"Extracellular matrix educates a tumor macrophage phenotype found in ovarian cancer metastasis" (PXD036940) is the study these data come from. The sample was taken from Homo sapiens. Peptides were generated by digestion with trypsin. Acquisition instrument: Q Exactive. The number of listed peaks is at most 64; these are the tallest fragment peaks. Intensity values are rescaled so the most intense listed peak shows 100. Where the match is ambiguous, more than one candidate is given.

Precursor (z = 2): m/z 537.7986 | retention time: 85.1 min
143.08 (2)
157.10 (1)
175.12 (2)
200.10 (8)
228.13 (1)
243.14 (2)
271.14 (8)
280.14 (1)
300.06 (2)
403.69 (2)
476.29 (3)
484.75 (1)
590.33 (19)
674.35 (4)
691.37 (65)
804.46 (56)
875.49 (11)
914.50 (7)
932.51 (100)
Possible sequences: {"(+43.01)-VGALTNTLSR": 0.80}
Measured neutral mass: 1073.583 Da
Fragment assignments: {"y9": 932.51, "y6": 691.37, "y7": 804.46, "y5": 590.33, "y8": 875.49, "b3": 271.14, "b2": 200.10, "y9-H2O": 914.50, "y4": 476.29, "b1": 143.08, "a3": 243.14, "y1": 175.12}